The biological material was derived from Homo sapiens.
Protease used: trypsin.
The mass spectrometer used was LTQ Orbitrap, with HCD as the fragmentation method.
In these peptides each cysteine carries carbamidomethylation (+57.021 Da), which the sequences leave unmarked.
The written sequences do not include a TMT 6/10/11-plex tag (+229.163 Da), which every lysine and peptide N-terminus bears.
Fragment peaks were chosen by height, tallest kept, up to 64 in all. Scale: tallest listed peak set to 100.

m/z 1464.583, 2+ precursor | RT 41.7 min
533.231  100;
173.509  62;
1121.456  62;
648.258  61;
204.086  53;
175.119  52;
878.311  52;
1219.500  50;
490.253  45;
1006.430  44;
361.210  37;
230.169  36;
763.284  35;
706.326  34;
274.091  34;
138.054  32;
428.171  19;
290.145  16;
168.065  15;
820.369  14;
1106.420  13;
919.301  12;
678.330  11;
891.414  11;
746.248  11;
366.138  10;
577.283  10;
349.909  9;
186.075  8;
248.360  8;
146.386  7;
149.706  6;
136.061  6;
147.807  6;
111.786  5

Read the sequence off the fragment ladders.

The precursor m/z of 1464.583 at charge 2+ translates to a neutral mass of 2927.151 Da.

Reading the y ions from the C-terminus, with water plus a proton (19.018) as the start:
y1 175.119: +156.101 = R
y2 290.145: +115.026 = D
y4 533.231: +243.086 = a gap that may be D + Q, or E + N, or G + W (this step gives no order)
y5 648.258: +115.027 = D
y6 763.284: +115.026 = D
y7 878.311: +115.027 = D
y9 1106.420: +228.109 = a gap that may be D + L/I, or E + V, or M + P (this step gives no order)
y10 1219.500: +113.080 = L/I
Difference between MH+ and the last y ion: 1708.66 = residues not identified by this step

Beginning at a proton (1.007), read the b ions from the N-terminus:
b1 361.210: +360.203 = M with the terminal +229.16
b2 490.253: +129.043 = E
b3 577.283: +87.030 = S
b4 706.326: +129.043 = E
b(n) 820.369: +114.043 = a mass that would fit N, or G + G
b(n) 891.414: +71.045 = A
b(n) 1006.430: +115.016 = D
b(n) 1121.456: +115.026 = D

Between the cleavages of b 1121.456 and y 1219.500, by the precursor mass: 588.21 = residues not identified by this step

Reading, N- to C-terminus: MESE<114.043>ADD<588.21>L<228.109>DDD<243.086>DR (unresolved stretches are given as masses). L stands for leucine or isoleucine, which have the same mass.

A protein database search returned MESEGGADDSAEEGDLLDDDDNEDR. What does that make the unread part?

114.043 Da is GG, whose residues add up to 114.043.
588.21 Da is SAEEGD, whose residues add up to 588.203.
228.109 Da is LD, whose residues add up to 228.111.
243.086 Da is NE, whose residues add up to 243.086.
Total: 2927.157 Da calculated, 2927.151 Da from the precursor.

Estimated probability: 99%
Peak assignments:
y1	175.12
cleaved tag	230.17
y2	290.15
b1	361.21
b2	490.25
y4	533.23
b3	577.28
y5	648.26
a4	678.33
b4	706.33
y6	763.28
b6	820.37
y7	878.31
b7	891.41
b8	1006.43
y9	1106.42
b9	1121.46
y10	1219.50